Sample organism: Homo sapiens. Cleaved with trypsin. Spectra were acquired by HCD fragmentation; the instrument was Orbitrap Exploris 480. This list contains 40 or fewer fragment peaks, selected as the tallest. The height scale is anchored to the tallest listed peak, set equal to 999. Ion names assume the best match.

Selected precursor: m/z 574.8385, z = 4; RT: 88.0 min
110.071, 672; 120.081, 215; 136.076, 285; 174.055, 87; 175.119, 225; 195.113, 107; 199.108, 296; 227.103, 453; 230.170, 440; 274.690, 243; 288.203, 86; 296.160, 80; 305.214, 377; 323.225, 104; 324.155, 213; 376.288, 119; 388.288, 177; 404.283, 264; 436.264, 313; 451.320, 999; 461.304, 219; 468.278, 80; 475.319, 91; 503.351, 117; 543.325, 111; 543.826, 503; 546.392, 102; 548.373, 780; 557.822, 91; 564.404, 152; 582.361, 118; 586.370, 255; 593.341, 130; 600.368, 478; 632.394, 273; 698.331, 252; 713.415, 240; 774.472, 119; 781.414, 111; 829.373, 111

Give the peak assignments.
  451.320 y1 +K[+304.2071]
  548.373 y2 +P
  274.690 y2²⁺
  774.472 y4 +PE
  436.264 y5²⁺ +P
  543.826 b4²⁺
  600.368 b5²⁺ +I
  713.415 b7²⁺ +PE
  324.155 int(PEP)
  136.076 imm Y
  305.214 tag ion

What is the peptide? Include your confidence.
* [+304.2071]-EK[+304.2071]YGIPEPPEPK[+304.2071] - 0.99